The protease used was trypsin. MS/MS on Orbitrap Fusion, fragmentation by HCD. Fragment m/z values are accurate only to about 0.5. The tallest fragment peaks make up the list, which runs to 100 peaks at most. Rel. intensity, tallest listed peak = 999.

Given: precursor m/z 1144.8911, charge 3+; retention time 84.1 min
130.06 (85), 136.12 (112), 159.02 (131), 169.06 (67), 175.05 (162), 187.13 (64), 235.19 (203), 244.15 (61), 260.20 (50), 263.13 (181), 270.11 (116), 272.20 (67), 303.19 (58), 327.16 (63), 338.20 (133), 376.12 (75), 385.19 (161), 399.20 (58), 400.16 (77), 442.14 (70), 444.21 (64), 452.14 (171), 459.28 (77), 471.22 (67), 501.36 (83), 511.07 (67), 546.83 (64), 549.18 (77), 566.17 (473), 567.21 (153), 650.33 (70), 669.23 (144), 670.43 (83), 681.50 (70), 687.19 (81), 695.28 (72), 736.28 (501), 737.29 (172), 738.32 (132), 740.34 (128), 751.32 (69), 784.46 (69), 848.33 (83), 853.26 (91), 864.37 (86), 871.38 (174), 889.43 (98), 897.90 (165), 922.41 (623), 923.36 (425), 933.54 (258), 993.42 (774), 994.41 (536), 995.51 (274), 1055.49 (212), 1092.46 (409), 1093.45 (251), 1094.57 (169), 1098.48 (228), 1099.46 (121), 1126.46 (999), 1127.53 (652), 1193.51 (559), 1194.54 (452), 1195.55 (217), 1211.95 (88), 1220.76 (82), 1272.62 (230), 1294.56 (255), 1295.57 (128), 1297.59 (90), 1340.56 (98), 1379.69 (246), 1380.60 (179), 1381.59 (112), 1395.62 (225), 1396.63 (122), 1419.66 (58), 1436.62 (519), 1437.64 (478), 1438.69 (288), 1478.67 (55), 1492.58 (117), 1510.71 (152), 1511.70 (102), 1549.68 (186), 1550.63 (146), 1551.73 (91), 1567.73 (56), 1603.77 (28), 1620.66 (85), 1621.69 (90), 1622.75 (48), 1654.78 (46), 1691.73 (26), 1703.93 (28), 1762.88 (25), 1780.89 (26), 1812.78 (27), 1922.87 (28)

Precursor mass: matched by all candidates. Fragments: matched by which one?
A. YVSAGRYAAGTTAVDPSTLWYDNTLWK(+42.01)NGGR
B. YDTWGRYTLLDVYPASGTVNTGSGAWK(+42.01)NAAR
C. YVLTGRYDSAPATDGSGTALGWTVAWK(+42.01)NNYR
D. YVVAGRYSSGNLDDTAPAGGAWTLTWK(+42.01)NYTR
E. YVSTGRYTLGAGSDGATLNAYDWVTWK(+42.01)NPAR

The answer is C, YVLTGRYDSAPATDGSGTALGWTVAWK(+42.01)NNYR.

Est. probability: 90%
Fragment assignments: 159.02 imm. W | 175.05 y(1) | 263.13 b(2) | 338.20 y(2) | 376.12 b(3) | 452.14 y(3) | 459.28 b(4)-H2O | 546.83 y(8) 2+ | 549.18 y(4)-NH3 | 566.17 y(4) | 567.21 y(4) isotope | 736.28 y(5) | 737.29 y(5) isotope | 784.46 b(15) 2+ | 853.26 b(7) | 897.90 b(18)-H2O 2+ | 922.41 y(6) | 923.36 y(6) isotope | 933.54 y(16) 2+ or b(19)-H2O 2+ | 993.42 y(7) | 994.41 y(7) isotope | 1055.49 b(9) | 1092.46 y(8) | 1093.45 y(8) isotope | 1098.48 a(10) | 1126.46 b(10) | 1127.53 b(10) isotope | 1193.51 y(9) | 1194.54 y(9) isotope | 1211.95 b(24)-NH3 2+ or b(24)-H2O 2+ | 1220.76 b(24) 2+ | 1294.56 b(12) | 1295.57 b(12) isotope | 1340.56 b(26)-NH3 2+ or b(26)-H2O 2+ | 1379.69 y(10) | 1380.60 y(10) isotope | 1395.62 b(13) | 1396.63 b(13) isotope | 1419.66 y(11)-NH3 | 1436.62 y(11) | 1437.64 y(11) isotope | 1478.67 y(27) 2+ | 1492.58 b(14)-H2O | 1510.71 b(14) | 1511.70 b(14) isotope | 1549.68 y(12) | 1550.63 y(12) isotope | 1567.73 b(15) | 1603.77 y(13)-NH3 | 1620.66 y(13) | 1621.69 y(13) isotope | 1654.78 b(16) | 1703.93 y(14)-H2O | 1812.78 b(18) | 1922.87 y(17)